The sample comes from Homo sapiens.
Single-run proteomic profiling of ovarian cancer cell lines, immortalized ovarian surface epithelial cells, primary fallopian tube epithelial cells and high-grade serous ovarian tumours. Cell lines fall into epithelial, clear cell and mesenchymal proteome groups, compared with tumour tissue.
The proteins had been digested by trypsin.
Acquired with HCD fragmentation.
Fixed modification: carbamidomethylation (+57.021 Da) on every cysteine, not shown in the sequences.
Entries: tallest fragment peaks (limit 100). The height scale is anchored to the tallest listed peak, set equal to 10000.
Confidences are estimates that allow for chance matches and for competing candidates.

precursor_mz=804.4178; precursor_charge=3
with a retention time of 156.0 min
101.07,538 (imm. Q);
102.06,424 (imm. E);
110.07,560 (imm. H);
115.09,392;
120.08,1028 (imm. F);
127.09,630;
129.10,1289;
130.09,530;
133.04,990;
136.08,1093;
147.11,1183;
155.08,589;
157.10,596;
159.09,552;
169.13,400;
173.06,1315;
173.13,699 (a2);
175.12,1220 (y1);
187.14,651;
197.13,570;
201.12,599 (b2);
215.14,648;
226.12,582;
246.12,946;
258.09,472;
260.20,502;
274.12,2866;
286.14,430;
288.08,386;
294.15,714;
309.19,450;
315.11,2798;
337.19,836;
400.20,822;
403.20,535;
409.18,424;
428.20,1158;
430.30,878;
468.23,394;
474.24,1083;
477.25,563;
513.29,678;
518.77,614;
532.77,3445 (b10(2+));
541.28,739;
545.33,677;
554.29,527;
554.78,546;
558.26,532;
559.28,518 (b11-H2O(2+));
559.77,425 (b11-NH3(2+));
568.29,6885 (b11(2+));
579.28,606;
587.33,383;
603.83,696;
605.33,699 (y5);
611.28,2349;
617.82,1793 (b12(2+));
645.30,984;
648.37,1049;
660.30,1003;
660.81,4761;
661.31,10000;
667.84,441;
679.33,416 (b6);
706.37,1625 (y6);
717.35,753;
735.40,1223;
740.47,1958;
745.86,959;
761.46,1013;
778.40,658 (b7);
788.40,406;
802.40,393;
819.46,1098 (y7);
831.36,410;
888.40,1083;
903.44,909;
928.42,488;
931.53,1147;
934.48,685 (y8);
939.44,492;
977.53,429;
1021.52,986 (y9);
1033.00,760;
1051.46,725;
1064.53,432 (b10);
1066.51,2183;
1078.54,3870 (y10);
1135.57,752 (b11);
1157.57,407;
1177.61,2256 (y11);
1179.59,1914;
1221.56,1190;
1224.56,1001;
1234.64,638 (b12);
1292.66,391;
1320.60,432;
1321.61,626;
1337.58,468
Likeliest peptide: SIFHGHVTGQAVVGSDITSITER
Assignment confidence: confident
Alternative assignments: n/a
Modified residues: none | Calculated mass: 2410.2241 Da | Cleavages seen: 13 of 22 | Source protein: Interferon-induced protein 44-like (IFI44L, Q53G44) | Position in protein: 219-241 | Species: Homo sapiens